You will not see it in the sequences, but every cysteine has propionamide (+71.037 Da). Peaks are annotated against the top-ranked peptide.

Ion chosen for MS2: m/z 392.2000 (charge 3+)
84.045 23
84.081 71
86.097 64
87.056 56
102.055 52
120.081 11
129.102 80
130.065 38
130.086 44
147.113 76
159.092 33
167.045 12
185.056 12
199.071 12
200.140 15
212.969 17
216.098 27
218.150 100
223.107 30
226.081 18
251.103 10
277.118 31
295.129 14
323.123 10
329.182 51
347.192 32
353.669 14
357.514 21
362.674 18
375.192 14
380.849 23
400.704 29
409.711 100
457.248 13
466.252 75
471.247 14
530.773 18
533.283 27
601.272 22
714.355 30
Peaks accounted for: immonium E-H2O 84.045, immonium K-NH3 84.081, immonium L/I 86.097, a1 87.056, immonium E 102.055, y1-H2O 129.102, y1-NH3 130.086, y1 147.113, immonium W 159.092, y2-H2O 200.140, a2 216.098, y2 218.150, b2-H2O 226.081, a3 329.182, y3 347.192, y6-H2O²⁺ 400.704, y6²⁺ 409.711, y7-H2O²⁺ 457.248, y7²⁺ 466.252, y8²⁺ 530.773, internal REWE 601.272
Candidate: NEIREWEAK
P(correct): 99%
Modified residues: none; Formula: C51H79N15O17; Calculated mass: 1173.5778 Da; Cleavages seen: 6 of 8; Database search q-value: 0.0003; Residues whose order the peaks leave open: R4-W6

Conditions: Organism(s): Bos taurus. Protease for the digest: trypsin. Tandem mass spectra were obtained on Q Exactive HF.